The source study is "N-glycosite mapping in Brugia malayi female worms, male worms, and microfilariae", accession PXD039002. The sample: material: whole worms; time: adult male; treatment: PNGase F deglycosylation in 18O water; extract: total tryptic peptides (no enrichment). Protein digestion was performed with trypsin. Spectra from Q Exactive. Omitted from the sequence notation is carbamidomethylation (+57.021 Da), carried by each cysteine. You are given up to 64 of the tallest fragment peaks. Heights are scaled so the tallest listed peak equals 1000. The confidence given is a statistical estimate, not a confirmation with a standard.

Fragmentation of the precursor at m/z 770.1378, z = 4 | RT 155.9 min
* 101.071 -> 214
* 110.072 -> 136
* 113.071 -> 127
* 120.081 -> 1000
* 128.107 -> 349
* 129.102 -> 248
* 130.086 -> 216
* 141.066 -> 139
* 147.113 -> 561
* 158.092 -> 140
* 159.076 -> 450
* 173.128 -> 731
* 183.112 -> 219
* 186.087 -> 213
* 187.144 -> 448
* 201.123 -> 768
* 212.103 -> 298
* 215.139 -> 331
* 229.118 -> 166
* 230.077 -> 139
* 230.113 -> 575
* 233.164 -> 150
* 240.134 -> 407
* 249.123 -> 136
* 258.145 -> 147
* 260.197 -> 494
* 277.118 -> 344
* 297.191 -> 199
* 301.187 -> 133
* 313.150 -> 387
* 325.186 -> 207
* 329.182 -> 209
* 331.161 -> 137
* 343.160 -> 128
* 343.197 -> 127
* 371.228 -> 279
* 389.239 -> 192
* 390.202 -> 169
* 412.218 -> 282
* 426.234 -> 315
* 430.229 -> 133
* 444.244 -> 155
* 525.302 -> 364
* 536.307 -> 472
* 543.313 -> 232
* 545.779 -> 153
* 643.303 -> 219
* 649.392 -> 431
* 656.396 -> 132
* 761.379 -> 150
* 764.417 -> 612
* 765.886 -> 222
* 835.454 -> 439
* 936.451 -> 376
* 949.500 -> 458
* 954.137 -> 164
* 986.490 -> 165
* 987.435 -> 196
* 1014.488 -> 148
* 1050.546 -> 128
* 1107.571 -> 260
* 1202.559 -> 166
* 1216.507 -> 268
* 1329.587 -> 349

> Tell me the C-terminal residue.
Lysine, written K.

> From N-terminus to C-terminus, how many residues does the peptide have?
28 residues long.

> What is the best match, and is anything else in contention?
VTGATIINDTQDLREEDVGTNADLFEIK
Estimated confidence: 99%

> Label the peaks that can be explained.
147.113 -> y1 | 260.197 -> y2 | 389.239 -> y3 | 536.307 -> y4 | 649.392 -> y5 | 764.417 -> y6 | 835.454 -> y7 | 949.500 -> y8 | 1050.546 -> y9 | 1107.571 -> y10 | 201.123 -> b2 | 258.145 -> b3 | 329.182 -> b4 | 430.229 -> b5 | 543.313 -> b6 | 656.396 -> b7 | 936.451 -> b17^2 | 1014.488 -> b19^2 | 129.102 -> y1-H2O | 130.086 -> y1-NH3 | 371.228 -> y3-H2O | 545.779 -> y10-NH3^2 | 1202.559 -> y21-H2O^2 | 183.112 -> b2-H2O | 240.134 -> b3-H2O | 412.218 -> b5-H2O | 525.302 -> b6-H2O | 173.128 -> a2 | 301.187 -> a4 | 765.886 -> precursor-NH3^4 | 141.066 -> int(TG-H2O) | 158.092 -> int(NA-CO) | 159.076 -> int(TG) | 186.087 -> int(NA) | 187.144 -> int(TI-CO) | 212.103 -> int(TQ-H2O) | 215.139 -> int(TI) | 229.118 -> int(DL) | 230.077 -> int(ND) | 230.113 -> int(TQ) | 249.123 -> int(FE-CO) | 277.118 -> int(FE) | 331.161 -> int(TGAT) | 343.160 -> int(IND) | 343.197 -> int(GATI) | 390.202 -> int(LFE) | 101.071 -> Imm-Q | 120.081 -> Imm-F